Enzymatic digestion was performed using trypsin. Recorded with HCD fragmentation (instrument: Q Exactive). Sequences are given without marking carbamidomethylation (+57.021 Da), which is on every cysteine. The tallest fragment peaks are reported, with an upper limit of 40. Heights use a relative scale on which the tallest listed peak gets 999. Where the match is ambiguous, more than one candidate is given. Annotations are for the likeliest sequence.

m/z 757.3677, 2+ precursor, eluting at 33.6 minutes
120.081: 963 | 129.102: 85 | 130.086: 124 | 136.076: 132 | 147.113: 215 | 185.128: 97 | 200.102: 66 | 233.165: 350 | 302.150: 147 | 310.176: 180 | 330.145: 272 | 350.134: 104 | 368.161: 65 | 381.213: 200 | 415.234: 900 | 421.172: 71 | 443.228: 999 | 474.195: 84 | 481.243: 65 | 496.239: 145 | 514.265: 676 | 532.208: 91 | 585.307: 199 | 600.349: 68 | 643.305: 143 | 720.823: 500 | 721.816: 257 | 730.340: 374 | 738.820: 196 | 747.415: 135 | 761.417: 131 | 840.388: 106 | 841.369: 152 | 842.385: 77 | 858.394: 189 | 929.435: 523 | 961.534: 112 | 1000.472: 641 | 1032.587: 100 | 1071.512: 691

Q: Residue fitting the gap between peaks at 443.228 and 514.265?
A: gap=71.037; residue=alanine (A); residue mass=71.037

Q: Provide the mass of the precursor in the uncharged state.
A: First m/z − 1.00728, then × 2: 1512.721 Da.

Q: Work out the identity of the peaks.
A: 120.081 is immonium F, 129.102 is y1-18, 130.086 is y1-17, 136.076 is immonium Y, 147.113 is y1, 185.128 is int IA, 200.102 is int AQ, 302.150 is a3, 310.176 is y2, 330.145 is b3, 350.134 is int SFD, 381.213 is y3, 415.234 is a4, 421.172 is int SFDA, 443.228 is b4, 496.239 is y4, 514.265 is b5, 585.307 is b6, 643.305 is y5, 730.340 is y6, 840.388 is y7-18, 841.369 is y7-17, 858.394 is y7, 929.435 is y8, 1000.472 is y9, 1071.512 is y10

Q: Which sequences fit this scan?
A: [-17.0265]-QAFIAAAQSFDAYK - 99%

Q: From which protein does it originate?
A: Endochitinase At2g43620 (At2g43620, O22841, Arabidopsis thaliana), residues 119 to 132.